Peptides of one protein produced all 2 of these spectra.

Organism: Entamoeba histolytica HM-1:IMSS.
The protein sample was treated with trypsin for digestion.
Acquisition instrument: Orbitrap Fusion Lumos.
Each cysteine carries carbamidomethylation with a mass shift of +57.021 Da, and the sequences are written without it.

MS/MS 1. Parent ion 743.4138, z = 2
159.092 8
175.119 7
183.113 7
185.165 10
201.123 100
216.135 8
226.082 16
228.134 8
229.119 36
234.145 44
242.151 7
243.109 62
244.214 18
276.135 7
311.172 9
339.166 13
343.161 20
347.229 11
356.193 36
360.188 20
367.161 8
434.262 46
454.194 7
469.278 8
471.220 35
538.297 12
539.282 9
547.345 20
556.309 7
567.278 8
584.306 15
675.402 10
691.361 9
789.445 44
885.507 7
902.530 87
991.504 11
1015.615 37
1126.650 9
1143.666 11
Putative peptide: DLNQILNQISISK [0.90]
Assignments: 201.123: a2, 216.135: y2-H2O, 228.134: internal-LN, 229.119: b2, 234.145: y2, 242.151: internal-QI, 243.109: internal-NQ, 343.161: b3, 347.229: y3, 356.193: internal-LNQ, 434.262: y4, 454.194: b4-NH3, 469.278: internal-LNQI, 471.220: b4, 547.345: y5, 556.309: a5, 567.278: b5-NH3, 584.306: b5, 675.402: y6, 789.445: y7, 885.507: y8-NH3, 902.530: y8, 1015.615: y9, 1126.650: y10-NH3, 1143.666: y10

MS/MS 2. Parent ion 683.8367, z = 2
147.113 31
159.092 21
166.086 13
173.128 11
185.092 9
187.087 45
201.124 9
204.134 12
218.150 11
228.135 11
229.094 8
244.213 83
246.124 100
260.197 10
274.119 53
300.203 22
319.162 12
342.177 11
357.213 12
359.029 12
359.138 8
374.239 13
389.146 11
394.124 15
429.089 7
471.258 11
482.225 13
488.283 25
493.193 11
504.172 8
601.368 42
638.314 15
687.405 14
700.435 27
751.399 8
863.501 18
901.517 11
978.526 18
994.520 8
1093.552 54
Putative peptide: SWDDYVLNNLK [0.99]
Assignments: 147.113: y1, 159.092: Imm-W, 228.135: internal-LN, 229.094: internal-NN, 246.124: a2, 260.197: y2, 274.119: b2, 342.177: internal-LNN, 357.213: y3-NH3, 374.239: y3, 389.146: b3, 394.124: internal-DDY, 471.258: y4-NH3, 488.283: y4, 493.193: internal-DDYV, 504.172: b4, 601.368: y5, 700.435: y6, 863.501: y7, 978.526: y8, 1093.552: y9

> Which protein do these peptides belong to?
Uncharacterized protein (EHI_007020, C4M0H5).

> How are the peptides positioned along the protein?
DLNQILNQISISK (228-240), SWDDYVLNNLK (401-411).

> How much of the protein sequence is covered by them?
24 of 486 amino acid residues (5%).